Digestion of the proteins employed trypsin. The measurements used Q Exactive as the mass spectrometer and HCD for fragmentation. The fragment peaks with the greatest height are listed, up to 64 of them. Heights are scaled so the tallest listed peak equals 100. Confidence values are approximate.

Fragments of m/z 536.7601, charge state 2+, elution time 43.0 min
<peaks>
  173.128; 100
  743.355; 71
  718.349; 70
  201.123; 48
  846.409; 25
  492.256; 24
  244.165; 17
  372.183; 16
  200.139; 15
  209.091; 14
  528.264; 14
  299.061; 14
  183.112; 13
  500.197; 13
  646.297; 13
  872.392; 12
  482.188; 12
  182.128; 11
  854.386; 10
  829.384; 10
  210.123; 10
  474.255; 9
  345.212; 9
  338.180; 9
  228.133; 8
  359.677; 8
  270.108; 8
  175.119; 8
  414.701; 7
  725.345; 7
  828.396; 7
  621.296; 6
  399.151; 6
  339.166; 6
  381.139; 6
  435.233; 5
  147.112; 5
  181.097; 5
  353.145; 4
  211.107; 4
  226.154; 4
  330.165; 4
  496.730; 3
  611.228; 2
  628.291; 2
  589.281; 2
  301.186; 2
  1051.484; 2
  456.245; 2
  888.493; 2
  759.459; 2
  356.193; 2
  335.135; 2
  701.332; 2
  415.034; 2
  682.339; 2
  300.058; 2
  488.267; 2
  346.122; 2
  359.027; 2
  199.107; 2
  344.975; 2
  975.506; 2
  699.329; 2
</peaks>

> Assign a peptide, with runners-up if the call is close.
SLEPGDETPK
How sure: firm, 99%

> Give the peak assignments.
147.112 y1, 173.128 a2, 181.097 TP-H2O internal, 183.112 b2-H2O, 199.107 TP internal, 201.123 b2, 226.154 y2-H2O, 244.165 y2, 270.108 PGD internal, 330.165 b3, 345.212 y3, 346.122 DET internal, 372.183 y7(2+), 399.151 EPGD internal, 456.245 y4-H2O, 474.255 y4, 500.197 PGDET internal, 589.281 y5, 628.291 y6-H2O, 646.297 y6, 725.345 y7-H2O, 743.355 y7, 854.386 y8-H2O, 872.392 y8